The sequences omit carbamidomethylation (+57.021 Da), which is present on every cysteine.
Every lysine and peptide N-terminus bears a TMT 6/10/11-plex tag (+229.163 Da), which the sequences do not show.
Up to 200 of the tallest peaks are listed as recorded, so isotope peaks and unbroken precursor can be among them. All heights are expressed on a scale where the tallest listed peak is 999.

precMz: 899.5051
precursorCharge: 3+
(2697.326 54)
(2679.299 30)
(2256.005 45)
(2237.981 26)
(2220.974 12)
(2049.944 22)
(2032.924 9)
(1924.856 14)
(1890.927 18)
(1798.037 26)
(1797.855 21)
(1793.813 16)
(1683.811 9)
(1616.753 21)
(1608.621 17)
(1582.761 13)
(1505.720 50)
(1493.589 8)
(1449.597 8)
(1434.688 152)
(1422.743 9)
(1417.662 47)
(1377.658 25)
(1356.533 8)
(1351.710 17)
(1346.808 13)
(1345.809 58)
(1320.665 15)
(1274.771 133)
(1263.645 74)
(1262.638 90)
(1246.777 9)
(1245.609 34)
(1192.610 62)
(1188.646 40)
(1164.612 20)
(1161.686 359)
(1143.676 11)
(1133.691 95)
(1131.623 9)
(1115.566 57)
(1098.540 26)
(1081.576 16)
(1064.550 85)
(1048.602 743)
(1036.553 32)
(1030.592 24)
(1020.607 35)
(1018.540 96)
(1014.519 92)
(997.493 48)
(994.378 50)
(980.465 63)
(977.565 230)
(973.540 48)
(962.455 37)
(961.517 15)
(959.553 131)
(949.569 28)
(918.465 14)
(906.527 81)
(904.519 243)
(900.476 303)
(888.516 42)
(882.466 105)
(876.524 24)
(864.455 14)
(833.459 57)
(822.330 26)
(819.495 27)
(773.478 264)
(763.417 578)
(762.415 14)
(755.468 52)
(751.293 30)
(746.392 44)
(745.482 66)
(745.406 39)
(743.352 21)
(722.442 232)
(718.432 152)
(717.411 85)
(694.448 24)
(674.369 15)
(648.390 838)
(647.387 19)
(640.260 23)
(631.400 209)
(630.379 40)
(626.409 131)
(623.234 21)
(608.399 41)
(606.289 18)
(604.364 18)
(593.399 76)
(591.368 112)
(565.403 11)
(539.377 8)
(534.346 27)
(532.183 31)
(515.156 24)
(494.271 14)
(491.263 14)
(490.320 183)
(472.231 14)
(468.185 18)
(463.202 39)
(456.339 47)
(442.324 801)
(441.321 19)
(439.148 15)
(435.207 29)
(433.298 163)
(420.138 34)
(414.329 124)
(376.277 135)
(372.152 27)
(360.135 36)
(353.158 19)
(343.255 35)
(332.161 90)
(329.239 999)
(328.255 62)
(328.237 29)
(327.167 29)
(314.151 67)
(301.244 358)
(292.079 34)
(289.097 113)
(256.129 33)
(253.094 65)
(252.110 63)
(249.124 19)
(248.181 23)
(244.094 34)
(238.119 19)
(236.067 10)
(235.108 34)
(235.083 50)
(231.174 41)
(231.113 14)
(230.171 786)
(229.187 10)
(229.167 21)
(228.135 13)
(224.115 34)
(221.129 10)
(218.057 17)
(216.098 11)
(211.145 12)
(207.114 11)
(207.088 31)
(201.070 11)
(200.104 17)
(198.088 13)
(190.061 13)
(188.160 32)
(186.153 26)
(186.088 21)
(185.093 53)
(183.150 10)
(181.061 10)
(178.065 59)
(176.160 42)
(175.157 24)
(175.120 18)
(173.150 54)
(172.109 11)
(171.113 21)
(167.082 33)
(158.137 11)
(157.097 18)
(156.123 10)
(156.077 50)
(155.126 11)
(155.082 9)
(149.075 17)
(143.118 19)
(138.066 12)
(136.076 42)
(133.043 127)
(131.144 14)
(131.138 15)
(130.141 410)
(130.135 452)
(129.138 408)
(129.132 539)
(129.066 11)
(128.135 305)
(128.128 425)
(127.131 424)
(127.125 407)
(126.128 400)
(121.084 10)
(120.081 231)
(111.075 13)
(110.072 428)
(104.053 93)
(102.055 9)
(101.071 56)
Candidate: LIHEPSAALLAYGIGQDSPTGK (99%)
Modifications: only the fixed ones; Molecular formula: C116[13C]8H200N28[15N]2O36; Theoretical neutral mass: 2695.4951 Da; Precursor error: -0.6 ppm; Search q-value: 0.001; Protein match: Heat shock 70 kDa protein 14 (HSPA14, Q0VDF9); Position in protein: 169-190; Precursor neutral mass: 2695.493 Da
Fragment annotation: 230.171 cleaved tag, 1048.602 b8, 129.132 reporter ion, 130.135 reporter ion, 110.072 immonium H, 128.128 reporter ion, 127.131 reporter ion, 130.141 reporter ion, 129.138 reporter ion, 127.125 reporter ion, 126.128 reporter ion, 1161.686 b9, 128.135 reporter ion, 722.442 b4, 977.565 b7, 631.400 y4, 433.298 y2, 718.432 y5, 376.277 y1, 1274.771 b10, 959.553 b7-H2O, 1018.540 y8, 1133.691 a9, 906.527 b6, 593.399 b3, 1345.809 b11, 833.459 y6, 101.071 immonium Q, 456.339 b2, 136.076 immonium Y, 888.516 b6-H2O, 231.174 cleaved tag 13C, 1188.646 y10, 343.255 b1, 1020.607 a8, 256.129 internal-PSA, 327.167 internal-PSAA, 949.569 a7, 819.495 b5, 534.346 y3, 1030.592 b8-H2O, 694.448 a4, 238.119 internal-PSA-H2O, 1351.710 y11, 131.138 reporter ion, 961.517 y7, 131.144 reporter ion, 228.135 internal-GIG, 1346.808 b11 13C, 111.075 immonium H 13C, 565.403 a3, 1143.676 b9-H2O, 1246.777 a10, 102.055 immonium E, 1131.623 y9, 1422.743 y12

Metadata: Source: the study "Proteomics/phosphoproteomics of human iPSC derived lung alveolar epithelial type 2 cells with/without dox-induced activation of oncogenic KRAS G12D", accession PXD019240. The sample was prepared from Homo sapiens. Sample conditions: strain: iPSC line with NKX2-1 GFP and SFTPC tdTomato reporters; material: iPSC-derived alveolar epithelial type 2 cells; genotype: doxycycline-inducible KRAS G12D in AAVS1; extract: whole proteome; tmt mix: doxycycline vs vehicle. The proteins had been digested by trypsin. Spectrometer: Q Exactive HF-X. Processing: isotope clusters collapsed and converted to charge 1; other peaks left as measured.